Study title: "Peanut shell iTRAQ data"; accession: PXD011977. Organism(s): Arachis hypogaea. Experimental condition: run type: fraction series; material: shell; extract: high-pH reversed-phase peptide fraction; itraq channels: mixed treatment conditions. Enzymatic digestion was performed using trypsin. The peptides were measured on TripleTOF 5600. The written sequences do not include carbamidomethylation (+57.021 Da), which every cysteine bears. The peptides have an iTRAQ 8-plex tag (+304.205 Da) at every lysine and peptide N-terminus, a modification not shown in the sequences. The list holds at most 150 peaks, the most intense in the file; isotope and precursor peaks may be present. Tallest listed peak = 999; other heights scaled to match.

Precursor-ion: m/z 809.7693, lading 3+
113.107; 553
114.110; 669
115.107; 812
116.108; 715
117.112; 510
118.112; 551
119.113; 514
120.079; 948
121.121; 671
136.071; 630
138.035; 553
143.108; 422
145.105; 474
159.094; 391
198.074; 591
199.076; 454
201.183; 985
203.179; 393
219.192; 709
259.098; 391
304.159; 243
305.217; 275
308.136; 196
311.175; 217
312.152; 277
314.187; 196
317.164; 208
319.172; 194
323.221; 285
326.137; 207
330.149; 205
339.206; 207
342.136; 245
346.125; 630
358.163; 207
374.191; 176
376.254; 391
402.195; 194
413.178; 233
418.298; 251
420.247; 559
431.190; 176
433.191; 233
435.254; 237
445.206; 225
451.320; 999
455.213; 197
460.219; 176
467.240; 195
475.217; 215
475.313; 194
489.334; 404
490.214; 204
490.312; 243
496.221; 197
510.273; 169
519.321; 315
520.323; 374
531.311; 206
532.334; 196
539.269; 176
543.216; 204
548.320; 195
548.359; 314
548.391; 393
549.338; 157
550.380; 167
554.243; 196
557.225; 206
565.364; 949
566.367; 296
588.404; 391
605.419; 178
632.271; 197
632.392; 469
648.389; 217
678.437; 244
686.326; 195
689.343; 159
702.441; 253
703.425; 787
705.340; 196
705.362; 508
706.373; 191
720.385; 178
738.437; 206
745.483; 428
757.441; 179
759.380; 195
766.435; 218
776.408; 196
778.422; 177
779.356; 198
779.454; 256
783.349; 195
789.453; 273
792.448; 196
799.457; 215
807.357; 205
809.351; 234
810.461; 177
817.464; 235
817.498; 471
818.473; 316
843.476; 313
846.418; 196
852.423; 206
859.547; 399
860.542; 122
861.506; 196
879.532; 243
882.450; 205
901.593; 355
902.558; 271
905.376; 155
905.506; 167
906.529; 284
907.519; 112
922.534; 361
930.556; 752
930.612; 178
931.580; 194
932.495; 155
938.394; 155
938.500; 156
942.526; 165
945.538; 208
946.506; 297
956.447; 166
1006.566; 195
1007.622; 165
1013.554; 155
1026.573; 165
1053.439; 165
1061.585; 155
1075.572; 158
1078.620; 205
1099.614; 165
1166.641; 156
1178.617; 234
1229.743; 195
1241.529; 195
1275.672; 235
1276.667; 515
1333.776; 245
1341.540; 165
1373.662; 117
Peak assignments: y1+ = 451.320, y2+ = 565.364, y3+ = 678.437, b1+ = 376.254, b2+ = 489.334, b3+ = 588.404, b4+ = 703.425, b6+ = 817.464, b7+ = 930.556, b10+ = 1275.672, y5-NH3+ = 905.506, b6-H2O+ = 799.457, a7+ = 902.558, reporter = 113.107, reporter = 114.110, reporter = 115.107, reporter = 116.108, reporter = 117.112, reporter = 118.112, reporter = 119.113, reporter = 121.121, y2+ isotope = 566.367
Ranking:
#1 ALVDGGITEDVMDELNK	99%
PTMs: only the fixed ones
Molecular formula: C90[13C]14H175N25[15N]2O36S
Calculated monoisotopic mass: 2426.2824 Da
Share of listed intensity explained: 26%
Measured neutral mass: 2426.286 Da